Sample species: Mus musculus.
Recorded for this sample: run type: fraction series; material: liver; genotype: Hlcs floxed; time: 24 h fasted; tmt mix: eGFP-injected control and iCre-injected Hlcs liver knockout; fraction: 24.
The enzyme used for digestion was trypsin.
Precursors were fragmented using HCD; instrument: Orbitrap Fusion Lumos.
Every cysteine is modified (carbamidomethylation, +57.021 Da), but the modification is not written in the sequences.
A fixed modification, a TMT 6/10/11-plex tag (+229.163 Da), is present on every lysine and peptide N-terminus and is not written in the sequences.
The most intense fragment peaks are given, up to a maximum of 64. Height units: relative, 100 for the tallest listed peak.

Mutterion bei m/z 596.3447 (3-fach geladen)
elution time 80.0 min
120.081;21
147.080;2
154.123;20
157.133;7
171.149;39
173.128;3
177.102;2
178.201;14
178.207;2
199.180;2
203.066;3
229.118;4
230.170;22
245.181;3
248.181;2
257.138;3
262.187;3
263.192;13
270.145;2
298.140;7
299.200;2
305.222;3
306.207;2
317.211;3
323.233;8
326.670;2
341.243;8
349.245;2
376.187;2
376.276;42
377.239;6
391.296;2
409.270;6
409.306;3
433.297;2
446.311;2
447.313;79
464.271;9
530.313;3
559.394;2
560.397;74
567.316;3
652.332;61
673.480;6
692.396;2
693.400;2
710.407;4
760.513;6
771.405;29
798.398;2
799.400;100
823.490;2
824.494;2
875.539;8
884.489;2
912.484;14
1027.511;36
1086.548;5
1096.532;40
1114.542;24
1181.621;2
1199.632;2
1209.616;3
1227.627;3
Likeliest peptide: FSMGFIDSIIAK
Chance of being right: 0.99
Mods: only the fixed ones | Cleavages seen: 10 of 11 | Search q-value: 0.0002 | Taxon: Mus musculus | Precursor neutral mass: 1786.012 Da | Order not shown by the fragments: M3-G4
Assigned peaks:
120.081;21 immonium F
147.080;2 none
154.123;20 none
157.133;7 none
171.149;39 none
173.128;3 none
177.102;2 none
178.201;14 none
178.207;2 none
199.180;2 none
203.066;3 int(DS)
229.118;4 int(ID)
230.170;22 cleaved tag
245.181;3 none
248.181;2 none
257.138;3 none
262.187;3 none
263.192;13 none
270.145;2 none
298.140;7 none
299.200;2 none
305.222;3 none
306.207;2 none
317.211;3 none
323.233;8 none
326.670;2 none
341.243;8 none
349.245;2 a1+
376.187;2 int(FID)
376.276;42 y1+
377.239;6 b1+
391.296;2 none
409.270;6 none
409.306;3 none
433.297;2 none
446.311;2 none
447.313;79 y2+
464.271;9 b2+
530.313;3 none
559.394;2 none
560.397;74 y3+
567.316;3 a3+
652.332;61 b4+
673.480;6 y4+
692.396;2 none
693.400;2 none
710.407;4 none
760.513;6 y5+
771.405;29 a5+
798.398;2 none
799.400;100 b5+
823.490;2 none
824.494;2 none
875.539;8 y6+
884.489;2 a6+
912.484;14 b6+
1027.511;36 b7+
1086.548;5 a8+
1096.532;40 b8-H2O+
1114.542;24 b8+
1181.621;2 none
1199.632;2 a9+
1209.616;3 b9-H2O+
1227.627;3 b9+